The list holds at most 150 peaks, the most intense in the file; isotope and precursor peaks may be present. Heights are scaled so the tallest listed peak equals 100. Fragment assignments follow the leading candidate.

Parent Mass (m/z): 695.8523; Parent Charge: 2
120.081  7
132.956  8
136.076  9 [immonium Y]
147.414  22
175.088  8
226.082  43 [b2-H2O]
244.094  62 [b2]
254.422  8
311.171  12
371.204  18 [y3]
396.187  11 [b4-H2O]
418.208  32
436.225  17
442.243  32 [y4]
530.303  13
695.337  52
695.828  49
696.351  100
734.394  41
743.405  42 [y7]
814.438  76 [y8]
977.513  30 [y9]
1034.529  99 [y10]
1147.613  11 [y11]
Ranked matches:
- ENIGYATSIAHSK (99%)
Calculated monoisotopic mass: 1389.6888 Da; Explained intensity: 54%; Taxon: Trichoplusia ni

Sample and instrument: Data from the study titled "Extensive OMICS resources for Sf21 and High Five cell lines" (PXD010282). Organisms in this study: Spodoptera frugiperda and Trichoplusia ni. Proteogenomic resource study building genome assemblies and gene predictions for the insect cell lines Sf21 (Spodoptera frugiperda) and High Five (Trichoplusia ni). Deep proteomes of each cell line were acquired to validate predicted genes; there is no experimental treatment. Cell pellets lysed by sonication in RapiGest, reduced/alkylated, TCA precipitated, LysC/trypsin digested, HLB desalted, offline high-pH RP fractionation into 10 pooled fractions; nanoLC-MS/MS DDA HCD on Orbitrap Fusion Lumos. Sample details: strain: High Five; material: cells; extract: tryptic peptides, high pH reversed-phase prefractionated; method: MaxQuant Andromeda peak list, HCD FTMS. Protease for the digest: trypsin. Where isotope peaks gave a fragment's charge, it was converted to its singly charged m/z.